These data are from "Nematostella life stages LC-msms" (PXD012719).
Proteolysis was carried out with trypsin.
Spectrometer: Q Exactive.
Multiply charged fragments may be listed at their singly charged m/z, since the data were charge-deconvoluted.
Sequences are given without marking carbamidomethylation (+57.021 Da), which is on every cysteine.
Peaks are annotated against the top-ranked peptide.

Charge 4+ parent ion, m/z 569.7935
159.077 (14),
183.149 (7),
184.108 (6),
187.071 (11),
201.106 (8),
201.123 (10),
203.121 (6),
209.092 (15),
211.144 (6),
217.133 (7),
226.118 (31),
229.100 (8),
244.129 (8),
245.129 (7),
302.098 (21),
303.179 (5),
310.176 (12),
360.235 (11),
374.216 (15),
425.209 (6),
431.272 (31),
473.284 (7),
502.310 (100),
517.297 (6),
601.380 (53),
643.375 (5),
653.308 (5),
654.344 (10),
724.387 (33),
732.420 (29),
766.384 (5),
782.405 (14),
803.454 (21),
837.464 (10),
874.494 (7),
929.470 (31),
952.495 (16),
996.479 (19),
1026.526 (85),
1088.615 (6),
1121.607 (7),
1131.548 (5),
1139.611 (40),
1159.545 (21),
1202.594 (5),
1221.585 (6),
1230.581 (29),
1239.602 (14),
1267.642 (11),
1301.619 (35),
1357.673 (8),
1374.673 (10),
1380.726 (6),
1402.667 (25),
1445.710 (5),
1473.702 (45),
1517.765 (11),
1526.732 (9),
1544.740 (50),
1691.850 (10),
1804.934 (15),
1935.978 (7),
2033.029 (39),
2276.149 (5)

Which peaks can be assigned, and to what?
y3 +GRK = 360.235, y4 +A = 431.272, y5 +A = 502.310, y6 +V = 601.380, y7 +M = 732.420, y8 +A = 803.454, y9 +A = 874.494, y12 +TEY = 1267.642, y13 +L = 1380.726, y16 +SSH = 1691.850, y17 +L = 1804.934, y18 +M = 1935.978, y19 +P = 2033.029, b2 +DK = 244.129, b11 = 1239.602, b12 +Y = 1402.667, b13 +A = 1473.702, b14 +A = 1544.740, b2-H2O = 226.118, b11-H2O = 1221.585, b14-H2O = 1526.732, a12 = 1374.673, a13 = 1445.710, p = 2276.149, internal PM-CO = 201.106, internal LS = 201.123, internal PM = 229.100, internal ML = 245.129, internal PMLSSH = 653.308

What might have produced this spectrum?
DKPMLSSHLTEYAAMVAAGRK - near certain

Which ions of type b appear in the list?
b2, b11, b12, b13 and b14.